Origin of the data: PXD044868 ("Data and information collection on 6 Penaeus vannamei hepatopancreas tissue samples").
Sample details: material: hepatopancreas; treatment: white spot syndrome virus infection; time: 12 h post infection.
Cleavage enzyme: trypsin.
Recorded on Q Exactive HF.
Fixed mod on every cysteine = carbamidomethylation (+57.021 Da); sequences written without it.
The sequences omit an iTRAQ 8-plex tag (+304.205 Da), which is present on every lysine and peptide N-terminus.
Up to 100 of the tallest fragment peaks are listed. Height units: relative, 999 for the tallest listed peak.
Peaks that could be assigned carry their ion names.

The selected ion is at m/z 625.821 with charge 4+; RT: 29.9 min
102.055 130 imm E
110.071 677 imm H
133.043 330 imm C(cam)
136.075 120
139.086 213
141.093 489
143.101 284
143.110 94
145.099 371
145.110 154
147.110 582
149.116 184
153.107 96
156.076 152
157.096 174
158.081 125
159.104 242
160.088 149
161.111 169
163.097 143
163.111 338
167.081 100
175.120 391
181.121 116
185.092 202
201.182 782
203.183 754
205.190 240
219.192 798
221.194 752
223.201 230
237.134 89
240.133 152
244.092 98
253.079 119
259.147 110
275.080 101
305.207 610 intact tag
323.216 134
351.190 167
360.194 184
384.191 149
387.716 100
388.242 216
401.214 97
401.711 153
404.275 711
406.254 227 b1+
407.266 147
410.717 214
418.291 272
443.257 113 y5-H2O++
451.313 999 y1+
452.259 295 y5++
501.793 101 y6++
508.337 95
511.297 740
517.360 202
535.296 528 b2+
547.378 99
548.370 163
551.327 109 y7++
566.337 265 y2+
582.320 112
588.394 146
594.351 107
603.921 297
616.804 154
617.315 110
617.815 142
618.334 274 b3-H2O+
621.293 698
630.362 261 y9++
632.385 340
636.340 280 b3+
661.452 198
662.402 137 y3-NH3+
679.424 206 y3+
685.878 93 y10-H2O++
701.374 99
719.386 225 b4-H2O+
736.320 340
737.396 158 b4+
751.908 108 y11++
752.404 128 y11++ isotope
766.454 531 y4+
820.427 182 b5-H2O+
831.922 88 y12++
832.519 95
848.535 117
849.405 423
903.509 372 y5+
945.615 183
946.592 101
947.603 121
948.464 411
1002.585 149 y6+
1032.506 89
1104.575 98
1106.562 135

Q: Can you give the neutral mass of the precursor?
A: 2499.255 Da. Working: subtract the proton mass 1.00728 from the m/z, then multiply by 4.

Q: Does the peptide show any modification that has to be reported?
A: No reportable modification.

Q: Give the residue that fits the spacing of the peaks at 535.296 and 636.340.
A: A difference of 101.044 is observed; it matches threonine (T), residue mass 101.048.

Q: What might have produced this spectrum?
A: TETTTCNEGTVVHSLDK 0.99

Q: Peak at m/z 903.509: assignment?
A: mz=903.509; ion=y5+; description=the last 5 residues (HSLDK), charge 1+